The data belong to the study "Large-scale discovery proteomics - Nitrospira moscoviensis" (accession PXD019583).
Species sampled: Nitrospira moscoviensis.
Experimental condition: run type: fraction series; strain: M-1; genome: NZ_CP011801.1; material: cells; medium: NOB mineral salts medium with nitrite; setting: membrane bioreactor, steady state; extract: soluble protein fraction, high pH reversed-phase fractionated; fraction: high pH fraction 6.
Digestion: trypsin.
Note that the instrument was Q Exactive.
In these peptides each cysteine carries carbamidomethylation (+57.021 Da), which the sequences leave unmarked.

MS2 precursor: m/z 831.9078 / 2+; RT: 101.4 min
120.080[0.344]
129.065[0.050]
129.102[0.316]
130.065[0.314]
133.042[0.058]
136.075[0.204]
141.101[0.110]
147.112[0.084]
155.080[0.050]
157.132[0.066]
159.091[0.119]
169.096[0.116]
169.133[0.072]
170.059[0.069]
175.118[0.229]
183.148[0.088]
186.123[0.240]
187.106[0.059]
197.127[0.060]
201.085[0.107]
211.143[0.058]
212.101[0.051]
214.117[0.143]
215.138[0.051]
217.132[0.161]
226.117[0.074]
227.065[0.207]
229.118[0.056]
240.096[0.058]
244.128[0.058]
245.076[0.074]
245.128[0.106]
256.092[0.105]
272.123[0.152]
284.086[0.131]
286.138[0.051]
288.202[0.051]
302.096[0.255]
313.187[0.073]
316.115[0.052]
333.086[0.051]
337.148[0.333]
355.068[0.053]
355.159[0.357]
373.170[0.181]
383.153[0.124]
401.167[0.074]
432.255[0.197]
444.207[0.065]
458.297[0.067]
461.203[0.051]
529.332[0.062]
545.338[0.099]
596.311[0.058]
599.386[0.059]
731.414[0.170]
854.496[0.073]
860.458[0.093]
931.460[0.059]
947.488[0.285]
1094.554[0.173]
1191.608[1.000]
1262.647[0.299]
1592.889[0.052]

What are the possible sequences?
EDGVAPFSEWLGSLR - secure

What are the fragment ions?
1191.608 -> y10 | 120.080 -> immonium F | 1262.647 -> y11 | 947.488 -> y8 | 302.096 -> b3 | 175.118 -> y1 | 227.065 -> b2-H2O | 432.255 -> y4 | 373.170 -> a4 | 1094.554 -> y9 | 731.414 -> y6 | 217.132 -> int PF-CO | 272.123 -> int DGV | 284.086 -> b3-H2O | 383.153 -> b4-H2O | 159.091 -> immonium W | 169.096 -> int AP | 141.101 -> int AP-CO | 245.128 -> int PF | 545.338 -> y5 | 860.458 -> y7 | 401.167 -> b4 | 245.076 -> b2 | 596.311 -> y10^2 | 288.202 -> y2 | 461.203 -> int PFSE

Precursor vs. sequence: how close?
The expected m/z is 831.9097, making the error -2.3 ppm.

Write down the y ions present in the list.
y1, y2, y4, y5, y6, y7, y8, y9, y10 and y11.